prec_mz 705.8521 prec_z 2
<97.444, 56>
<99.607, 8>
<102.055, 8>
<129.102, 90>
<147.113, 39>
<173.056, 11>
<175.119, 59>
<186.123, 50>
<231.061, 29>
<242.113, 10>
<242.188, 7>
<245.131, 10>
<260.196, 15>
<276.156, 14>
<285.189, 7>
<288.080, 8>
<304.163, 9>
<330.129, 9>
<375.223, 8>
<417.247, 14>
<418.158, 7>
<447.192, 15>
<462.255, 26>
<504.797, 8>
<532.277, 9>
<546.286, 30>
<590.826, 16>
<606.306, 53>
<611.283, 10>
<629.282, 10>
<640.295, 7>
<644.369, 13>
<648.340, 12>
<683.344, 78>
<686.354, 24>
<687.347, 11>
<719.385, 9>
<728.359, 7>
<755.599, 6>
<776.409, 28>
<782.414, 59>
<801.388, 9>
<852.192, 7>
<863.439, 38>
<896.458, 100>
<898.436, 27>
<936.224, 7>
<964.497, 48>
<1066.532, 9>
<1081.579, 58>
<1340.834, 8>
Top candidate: DDVGKNVHELER
How sure: 99%
Modified residues: none
Formula: C58H95N19O22
Calculated monoisotopic mass: 1409.6899 Da
Error: -0.2 ppm
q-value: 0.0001
From protein: Myosin-14 (Myh14, Q6URW6)
Neutral mass: 1409.690 Da
Order taken from the database: G4-K5
Peak identities: 896.458 y7+ | 683.344 y5+ | 782.414 y6+ | 175.119 y1+ | 1081.579 y9+ | 186.123 internal GK | 546.286 y4+ | 231.061 b2+ | 590.826 y10++ | 417.247 y3+ | 648.340 y11++ | 629.282 b6+ | 611.283 b6-H2O+ | 330.129 b3+ | 532.277 y9-H2O++ | 304.163 y2+ | 102.055 imm(E) | 728.359 b7+ | 285.189 internal VGK

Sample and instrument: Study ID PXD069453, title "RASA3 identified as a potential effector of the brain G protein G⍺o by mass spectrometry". Organism(s): Mus musculus. The peptides come from proteins digested with trypsin. Mass spectrometer Q Exactive Plus, fragmentation HCD.